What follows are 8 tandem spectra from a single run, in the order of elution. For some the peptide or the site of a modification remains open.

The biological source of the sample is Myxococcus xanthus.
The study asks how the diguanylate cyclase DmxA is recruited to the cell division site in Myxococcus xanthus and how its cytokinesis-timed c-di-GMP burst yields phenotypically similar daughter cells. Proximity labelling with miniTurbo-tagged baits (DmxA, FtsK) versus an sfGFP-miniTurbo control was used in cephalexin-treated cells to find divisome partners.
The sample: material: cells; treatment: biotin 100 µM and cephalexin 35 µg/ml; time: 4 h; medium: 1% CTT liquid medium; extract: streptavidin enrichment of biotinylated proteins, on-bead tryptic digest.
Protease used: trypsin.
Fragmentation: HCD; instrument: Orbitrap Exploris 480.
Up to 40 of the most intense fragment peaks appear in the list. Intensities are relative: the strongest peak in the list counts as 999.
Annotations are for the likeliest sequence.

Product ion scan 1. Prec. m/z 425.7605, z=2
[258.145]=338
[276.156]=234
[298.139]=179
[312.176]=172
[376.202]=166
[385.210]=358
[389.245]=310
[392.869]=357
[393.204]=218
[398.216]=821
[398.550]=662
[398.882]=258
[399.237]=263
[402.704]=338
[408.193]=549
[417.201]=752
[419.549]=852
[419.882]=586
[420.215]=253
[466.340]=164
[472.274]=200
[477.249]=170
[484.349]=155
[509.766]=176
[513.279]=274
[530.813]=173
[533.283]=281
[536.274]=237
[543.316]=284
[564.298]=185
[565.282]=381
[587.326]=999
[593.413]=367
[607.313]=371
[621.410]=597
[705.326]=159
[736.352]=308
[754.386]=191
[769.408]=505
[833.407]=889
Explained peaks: none made
Possible peptides: none found

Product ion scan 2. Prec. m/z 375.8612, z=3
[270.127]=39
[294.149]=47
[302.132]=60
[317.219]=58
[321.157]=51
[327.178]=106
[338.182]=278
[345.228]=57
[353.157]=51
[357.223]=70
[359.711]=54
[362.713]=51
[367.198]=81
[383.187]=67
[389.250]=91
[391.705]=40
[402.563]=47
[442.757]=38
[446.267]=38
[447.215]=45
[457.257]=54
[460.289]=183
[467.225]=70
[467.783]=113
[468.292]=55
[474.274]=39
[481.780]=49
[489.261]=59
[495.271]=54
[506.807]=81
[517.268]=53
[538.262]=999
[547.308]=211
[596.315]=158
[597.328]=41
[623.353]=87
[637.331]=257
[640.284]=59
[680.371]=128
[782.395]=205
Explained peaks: y4 495.271 | y5 596.315 | y6 782.395 | y6++ 391.705 | y6-NH3++ 383.187 | y7-H2O++ 447.215
Possible peptides: {"LTEWTNHPK": "65%"}

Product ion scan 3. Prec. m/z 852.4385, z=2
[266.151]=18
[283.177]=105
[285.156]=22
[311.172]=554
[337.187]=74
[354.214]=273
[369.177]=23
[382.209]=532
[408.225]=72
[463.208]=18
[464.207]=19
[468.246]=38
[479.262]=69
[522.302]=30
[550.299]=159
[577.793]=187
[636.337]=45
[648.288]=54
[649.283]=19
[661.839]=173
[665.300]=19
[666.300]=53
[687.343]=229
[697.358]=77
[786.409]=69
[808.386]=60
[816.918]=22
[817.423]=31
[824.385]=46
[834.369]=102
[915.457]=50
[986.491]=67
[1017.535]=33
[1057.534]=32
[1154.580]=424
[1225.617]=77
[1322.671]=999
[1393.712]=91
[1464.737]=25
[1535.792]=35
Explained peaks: none made
Possible peptides: none found

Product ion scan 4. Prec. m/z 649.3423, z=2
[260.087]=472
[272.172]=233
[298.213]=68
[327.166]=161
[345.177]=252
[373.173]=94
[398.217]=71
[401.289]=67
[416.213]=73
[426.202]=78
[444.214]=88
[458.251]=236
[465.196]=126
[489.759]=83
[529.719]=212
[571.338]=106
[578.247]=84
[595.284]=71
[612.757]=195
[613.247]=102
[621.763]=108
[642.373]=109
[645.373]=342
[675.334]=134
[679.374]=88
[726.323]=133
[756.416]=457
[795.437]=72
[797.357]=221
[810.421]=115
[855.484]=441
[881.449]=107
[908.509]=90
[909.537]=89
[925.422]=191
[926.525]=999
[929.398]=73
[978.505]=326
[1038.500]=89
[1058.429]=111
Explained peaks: none made
Possible peptides: none found
Part of the spectrum fits: SDGIAVNAIWPR/2 at m/z 649.85, with b3 260.087 | y2 272.172 | b4 373.173 | y3 458.251 | y4 571.338 | y5 642.373 | y6 756.416 | y7 855.484 | y8 926.525

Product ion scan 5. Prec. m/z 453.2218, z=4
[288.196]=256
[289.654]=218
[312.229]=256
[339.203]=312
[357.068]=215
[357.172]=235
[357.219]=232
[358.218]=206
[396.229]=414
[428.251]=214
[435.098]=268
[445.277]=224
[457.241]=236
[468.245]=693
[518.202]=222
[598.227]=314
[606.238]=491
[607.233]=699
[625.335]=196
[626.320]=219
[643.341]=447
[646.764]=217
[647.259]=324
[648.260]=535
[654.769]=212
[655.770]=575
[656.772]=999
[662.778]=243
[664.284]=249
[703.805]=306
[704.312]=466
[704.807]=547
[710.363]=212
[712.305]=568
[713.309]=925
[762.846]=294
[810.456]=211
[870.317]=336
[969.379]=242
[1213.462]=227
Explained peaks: none made
Possible peptides: no reliable match

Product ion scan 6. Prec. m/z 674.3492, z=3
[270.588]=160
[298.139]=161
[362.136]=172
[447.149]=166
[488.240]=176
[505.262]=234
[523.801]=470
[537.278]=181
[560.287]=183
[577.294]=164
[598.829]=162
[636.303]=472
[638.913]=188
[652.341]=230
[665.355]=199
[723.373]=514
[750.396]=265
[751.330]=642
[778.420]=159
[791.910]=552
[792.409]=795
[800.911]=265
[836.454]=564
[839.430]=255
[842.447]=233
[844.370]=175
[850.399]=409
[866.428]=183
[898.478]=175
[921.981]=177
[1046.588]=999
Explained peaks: y6 652.341 | y7 723.373 | y8 836.454 | y10 1046.588 | y10++ 523.801 | b5 488.240 | b3-H2O 298.139
Possible peptides: {"DVTATVDC[Carbamidomethyl]IPLIASSIMSK": "90%"}
Precursor mass error: +1.8 ppm | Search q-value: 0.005 | Order not fixed by the main ion series: D1-T5, V6-I9, P10-L11, S14-K19

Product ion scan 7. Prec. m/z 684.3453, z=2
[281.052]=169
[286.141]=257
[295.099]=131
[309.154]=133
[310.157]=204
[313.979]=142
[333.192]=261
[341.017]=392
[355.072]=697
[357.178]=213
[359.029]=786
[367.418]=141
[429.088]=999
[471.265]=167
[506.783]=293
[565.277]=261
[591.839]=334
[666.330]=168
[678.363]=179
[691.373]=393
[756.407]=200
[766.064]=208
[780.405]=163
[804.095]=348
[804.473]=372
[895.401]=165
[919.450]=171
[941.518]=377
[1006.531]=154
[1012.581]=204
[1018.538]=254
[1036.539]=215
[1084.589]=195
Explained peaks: none made
Possible peptides: none found
Part of the spectrum fits: ADVAAHITGTVWK/2 at m/z 684.86, with b3 286.141 | y2 333.192 | b4 357.178 | b6 565.277 | y6 691.373 | y8 941.518 | b11 1036.539

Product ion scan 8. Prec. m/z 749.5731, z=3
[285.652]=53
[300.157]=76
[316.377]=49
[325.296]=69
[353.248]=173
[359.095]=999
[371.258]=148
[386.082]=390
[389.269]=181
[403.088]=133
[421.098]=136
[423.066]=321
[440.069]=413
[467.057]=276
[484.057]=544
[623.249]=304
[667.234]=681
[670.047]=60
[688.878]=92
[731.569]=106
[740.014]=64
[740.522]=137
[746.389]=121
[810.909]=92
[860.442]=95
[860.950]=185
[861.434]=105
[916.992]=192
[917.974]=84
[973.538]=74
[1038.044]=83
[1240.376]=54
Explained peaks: none made
Possible peptides: none found